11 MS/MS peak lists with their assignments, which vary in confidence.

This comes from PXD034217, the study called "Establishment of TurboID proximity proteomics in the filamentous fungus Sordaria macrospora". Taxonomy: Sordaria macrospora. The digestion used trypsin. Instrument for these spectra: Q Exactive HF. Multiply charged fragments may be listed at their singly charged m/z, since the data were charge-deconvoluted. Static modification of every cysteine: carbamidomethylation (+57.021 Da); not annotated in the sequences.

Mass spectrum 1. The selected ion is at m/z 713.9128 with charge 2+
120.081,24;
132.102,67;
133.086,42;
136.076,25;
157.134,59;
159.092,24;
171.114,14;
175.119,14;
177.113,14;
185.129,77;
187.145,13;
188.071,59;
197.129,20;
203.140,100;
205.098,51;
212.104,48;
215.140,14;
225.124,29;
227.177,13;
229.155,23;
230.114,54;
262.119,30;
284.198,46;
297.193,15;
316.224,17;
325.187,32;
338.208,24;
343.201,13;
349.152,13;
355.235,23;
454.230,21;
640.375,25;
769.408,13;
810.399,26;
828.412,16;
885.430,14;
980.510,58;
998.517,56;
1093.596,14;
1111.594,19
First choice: no reliable match

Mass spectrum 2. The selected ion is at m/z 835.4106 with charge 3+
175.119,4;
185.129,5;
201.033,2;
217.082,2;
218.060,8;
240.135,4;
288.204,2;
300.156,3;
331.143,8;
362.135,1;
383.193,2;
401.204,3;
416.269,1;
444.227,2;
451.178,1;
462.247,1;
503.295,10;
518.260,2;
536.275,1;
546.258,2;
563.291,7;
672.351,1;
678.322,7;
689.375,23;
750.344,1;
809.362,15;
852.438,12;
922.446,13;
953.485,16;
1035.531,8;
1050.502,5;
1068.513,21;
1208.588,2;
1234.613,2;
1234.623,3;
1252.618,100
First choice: no confident match

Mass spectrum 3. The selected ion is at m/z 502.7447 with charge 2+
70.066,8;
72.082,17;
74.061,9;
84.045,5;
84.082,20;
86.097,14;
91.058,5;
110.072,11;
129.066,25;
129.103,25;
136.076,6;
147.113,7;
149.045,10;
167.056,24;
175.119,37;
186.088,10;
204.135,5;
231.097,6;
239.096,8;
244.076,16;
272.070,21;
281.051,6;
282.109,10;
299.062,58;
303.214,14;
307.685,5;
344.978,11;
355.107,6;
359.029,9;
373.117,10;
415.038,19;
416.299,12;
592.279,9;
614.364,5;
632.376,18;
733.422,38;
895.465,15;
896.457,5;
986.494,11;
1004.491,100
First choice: [Gln->pyro-Glu]-QCTESLKR - probable, 85%
PTMs: cyclisation to pyroglutamate on the N-terminus
Theoretical neutral mass: 1003.4757 Da
Precursor error: -0.8 ppm
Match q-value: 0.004
From protein: BPL/LPL catalytic domain-containing protein (SMACR_00725, A0A8S9A2F1)
Organism: Sordaria macrospora
Fragment annotation: 1004.491 (precursor); 733.422 (y6); 175.119 (y1); 272.070 (b2); 84.082 (immonium K-NH3); 632.376 (y5); 244.076 (a2); 303.214 (y2); 86.097 (immonium L/I); 416.299 (y3); 373.117 (b3); 74.061 (immonium T); 355.107 (b3-H2O); 614.364 (y5-H2O); 84.045 (a1); 307.685 (y5-H2O 2+)

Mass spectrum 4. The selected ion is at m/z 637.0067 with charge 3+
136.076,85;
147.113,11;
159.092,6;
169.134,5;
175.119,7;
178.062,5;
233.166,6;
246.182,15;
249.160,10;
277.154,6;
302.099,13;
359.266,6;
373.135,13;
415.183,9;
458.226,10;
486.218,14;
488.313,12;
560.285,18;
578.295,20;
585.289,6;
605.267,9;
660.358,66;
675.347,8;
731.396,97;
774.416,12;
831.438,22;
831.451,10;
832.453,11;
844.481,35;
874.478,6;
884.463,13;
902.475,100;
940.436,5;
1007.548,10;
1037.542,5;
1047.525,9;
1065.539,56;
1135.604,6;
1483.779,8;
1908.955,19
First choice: unassigned

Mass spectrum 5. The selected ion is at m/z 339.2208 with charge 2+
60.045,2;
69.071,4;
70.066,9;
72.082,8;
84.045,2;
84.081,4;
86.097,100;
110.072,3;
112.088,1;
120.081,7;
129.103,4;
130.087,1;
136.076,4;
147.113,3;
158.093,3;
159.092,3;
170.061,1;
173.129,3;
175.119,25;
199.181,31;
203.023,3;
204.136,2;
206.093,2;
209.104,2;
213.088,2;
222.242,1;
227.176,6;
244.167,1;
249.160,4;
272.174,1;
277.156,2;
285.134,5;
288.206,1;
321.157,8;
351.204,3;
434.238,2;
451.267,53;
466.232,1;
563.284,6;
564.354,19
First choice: unassigned

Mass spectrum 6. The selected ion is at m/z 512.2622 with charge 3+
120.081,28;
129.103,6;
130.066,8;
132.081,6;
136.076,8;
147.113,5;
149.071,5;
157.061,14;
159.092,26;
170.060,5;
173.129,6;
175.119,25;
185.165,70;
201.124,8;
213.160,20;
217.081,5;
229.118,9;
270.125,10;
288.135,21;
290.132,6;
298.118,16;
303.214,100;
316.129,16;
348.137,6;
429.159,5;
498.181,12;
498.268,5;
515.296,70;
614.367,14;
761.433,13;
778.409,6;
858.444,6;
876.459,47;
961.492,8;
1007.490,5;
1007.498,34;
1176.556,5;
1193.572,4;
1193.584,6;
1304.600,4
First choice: unidentified

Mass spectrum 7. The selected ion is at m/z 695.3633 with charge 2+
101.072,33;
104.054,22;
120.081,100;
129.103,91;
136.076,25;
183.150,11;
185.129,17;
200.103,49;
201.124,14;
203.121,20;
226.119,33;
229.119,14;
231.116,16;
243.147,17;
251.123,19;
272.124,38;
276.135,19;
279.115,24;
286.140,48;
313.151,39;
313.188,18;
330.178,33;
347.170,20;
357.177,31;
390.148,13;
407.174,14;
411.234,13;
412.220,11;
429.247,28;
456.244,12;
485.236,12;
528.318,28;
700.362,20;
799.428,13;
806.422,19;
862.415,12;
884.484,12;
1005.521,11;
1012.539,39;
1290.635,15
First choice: unidentified

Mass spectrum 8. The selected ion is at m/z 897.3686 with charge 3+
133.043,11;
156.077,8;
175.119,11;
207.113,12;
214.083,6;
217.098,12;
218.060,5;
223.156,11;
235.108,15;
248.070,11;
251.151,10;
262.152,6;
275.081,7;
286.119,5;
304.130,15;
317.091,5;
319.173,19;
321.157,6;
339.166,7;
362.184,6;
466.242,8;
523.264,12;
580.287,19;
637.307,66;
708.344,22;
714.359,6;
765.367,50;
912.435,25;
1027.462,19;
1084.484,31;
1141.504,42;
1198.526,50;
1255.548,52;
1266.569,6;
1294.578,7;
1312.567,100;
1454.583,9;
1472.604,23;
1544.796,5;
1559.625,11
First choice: unknown

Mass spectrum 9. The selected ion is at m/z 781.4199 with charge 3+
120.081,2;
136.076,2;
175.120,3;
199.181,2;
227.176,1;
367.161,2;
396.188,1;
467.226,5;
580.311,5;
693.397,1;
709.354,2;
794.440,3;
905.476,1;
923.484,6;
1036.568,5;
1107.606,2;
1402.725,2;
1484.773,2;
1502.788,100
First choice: no peptide assigned

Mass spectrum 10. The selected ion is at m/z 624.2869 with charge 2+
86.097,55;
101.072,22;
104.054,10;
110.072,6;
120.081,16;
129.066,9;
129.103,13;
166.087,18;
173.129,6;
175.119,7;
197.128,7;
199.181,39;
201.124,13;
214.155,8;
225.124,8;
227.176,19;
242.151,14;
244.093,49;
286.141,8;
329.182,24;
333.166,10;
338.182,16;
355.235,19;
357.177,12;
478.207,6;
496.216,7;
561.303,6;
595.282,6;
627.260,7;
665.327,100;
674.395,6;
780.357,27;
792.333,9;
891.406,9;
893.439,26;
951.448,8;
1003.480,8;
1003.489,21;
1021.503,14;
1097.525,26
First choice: no reliable match

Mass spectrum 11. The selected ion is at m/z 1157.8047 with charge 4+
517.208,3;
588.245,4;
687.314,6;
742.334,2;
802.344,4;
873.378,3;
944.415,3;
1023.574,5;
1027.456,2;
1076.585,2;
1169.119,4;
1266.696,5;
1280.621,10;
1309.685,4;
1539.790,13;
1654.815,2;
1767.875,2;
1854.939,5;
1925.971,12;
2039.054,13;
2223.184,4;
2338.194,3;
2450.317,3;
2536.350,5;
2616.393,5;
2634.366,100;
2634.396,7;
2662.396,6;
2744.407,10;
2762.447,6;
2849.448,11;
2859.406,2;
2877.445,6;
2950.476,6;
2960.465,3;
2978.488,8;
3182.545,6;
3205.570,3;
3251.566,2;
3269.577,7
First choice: no peptide assigned